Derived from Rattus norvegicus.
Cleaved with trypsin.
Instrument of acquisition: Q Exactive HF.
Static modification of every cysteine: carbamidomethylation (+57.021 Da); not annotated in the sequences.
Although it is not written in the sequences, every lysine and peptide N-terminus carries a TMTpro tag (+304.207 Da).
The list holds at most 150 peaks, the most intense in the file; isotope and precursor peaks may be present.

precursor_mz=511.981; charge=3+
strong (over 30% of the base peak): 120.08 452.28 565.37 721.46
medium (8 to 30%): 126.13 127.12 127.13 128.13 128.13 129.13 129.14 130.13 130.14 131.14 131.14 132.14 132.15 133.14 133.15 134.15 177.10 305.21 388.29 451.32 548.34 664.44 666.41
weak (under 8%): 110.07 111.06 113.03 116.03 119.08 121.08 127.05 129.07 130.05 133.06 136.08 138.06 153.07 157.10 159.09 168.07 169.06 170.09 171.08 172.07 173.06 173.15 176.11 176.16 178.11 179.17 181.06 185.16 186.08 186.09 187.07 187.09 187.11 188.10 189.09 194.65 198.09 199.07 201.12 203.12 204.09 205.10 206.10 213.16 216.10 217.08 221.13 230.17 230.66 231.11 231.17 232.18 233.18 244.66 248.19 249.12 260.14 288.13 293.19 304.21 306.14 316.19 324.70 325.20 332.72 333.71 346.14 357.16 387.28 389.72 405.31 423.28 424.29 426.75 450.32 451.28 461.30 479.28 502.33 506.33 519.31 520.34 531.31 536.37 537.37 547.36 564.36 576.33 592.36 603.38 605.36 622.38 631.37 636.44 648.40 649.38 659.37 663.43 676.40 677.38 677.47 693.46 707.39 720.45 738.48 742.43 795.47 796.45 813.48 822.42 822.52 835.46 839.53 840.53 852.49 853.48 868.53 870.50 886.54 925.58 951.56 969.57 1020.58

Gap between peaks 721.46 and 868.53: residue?
The gap equals 147.07 and corresponds to phenylalanine (F), which has a residue mass of 147.07.

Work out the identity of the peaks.
451.32 (y1), 666.41 (y3), 333.71 (y3++), 813.48 (y4), 870.50 (y5), 452.28 (b1), 565.37 (b2), 664.44 (b3), 721.46 (b4), 868.53 (b5), 969.57 (b6), 548.34 (y2-NH3), 648.40 (y3-H2O), 649.38 (y3-NH3), 324.70 (y3-H2O++), 325.20 (y3-NH3++), 795.47 (y4-H2O), 796.45 (y4-NH3), 852.49 (y5-H2O), 853.48 (y5-NH3), 426.75 (y5-H2O++), 547.36 (b2-H2O), 951.56 (b6-H2O), 424.29 (a1), 537.37 (a2), 636.44 (a3), 693.46 (a4), 840.53 (a5), 157.10 (int. VG), 177.10 (int. GF-CO), 185.16 (int. LV-CO), 188.10 (int. TN-CO), 198.09 (int. TN-H2O), 205.10 (int. GF), 213.16 (int. LV), 216.10 (int. TN), 221.13 (int. FT-CO), 231.11 (int. FT-H2O), 249.12 (int. FT), 288.13 (int. GFT-H2O), 306.14 (int. GFT), 120.08 (immonium F), 305.21 (whole tag), 126.13 (reporter ion), 127.12 (reporter ion), 127.13 (reporter ion), 128.13 (reporter ion), 128.13 (reporter ion), 129.13 (reporter ion), 129.14 (reporter ion), 130.13 (reporter ion), 130.14 (reporter ion), 131.14 (reporter ion), 131.14 (reporter ion), 132.14 (reporter ion), 132.15 (reporter ion), 133.14 (reporter ion), 133.15 (reporter ion), 134.15 (reporter ion), 121.08 (immonium F isotope), 178.11 (int. GF-CO isotope), 206.10 (int. GF isotope)

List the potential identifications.
FLVGFTNK [99%]

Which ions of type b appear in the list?
b1, b2, b3, b4, b5 and b6.

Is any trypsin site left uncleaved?
Missed sites: 0.

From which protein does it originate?
Translocon-associated protein subunit alpha (Ssr1, Q7TPJ0), residues 104 to 111.